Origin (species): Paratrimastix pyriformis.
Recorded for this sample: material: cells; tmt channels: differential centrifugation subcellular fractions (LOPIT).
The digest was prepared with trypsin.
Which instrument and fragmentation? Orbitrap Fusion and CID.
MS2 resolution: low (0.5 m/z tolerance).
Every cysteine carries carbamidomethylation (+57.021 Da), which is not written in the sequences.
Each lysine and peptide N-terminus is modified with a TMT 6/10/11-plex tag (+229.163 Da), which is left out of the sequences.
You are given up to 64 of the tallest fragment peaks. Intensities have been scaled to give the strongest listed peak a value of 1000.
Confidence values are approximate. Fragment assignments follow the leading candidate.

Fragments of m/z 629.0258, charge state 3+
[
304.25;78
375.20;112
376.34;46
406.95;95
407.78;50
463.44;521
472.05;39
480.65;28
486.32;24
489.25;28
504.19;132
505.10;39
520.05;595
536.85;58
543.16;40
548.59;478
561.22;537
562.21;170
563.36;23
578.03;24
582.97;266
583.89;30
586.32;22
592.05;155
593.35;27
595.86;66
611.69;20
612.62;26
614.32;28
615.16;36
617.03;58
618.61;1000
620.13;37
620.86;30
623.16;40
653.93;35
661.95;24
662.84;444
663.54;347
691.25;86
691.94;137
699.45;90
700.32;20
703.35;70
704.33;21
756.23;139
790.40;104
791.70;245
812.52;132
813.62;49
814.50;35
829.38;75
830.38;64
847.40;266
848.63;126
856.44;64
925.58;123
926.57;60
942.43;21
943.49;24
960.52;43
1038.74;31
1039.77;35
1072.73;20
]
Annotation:
304.25	y2
375.20	y3
504.19	y4
561.22	y5
703.35	y7
790.40	y8
847.40	y9
960.52	y10
586.32	b4
699.45	b5
812.52	b6
406.95	b6^2+
925.58	b7
463.44	b7^2+
1038.74	b8
520.05	b8^2+
548.59	b9^2+
592.05	b10^2+
662.84	b12^2+
691.25	b13^2+
756.23	b14^2+
791.70	b15^2+
486.32	y4-H2O
614.32	y6-H2O
829.38	y9-H2O
942.43	y10-H2O
943.49	y10-NH3
582.97	b10-H2O^2+
618.61	b11-H2O^2+
505.10	y4 iso1
562.21	y5 iso1
700.32	b5 iso1
704.33	y7 iso1
813.62	b6 iso1
926.57	b7 iso1
Candidate: IDAGLLLLGSAAGEAER (very strong, 99%)
Formula: C79[13C]4H142N21[15N]O27
Calculated mass: 1884.0519 Da
Error: +1.9 ppm
Share of listed intensity explained: 80%
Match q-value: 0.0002
Species: Paratrimastix pyriformis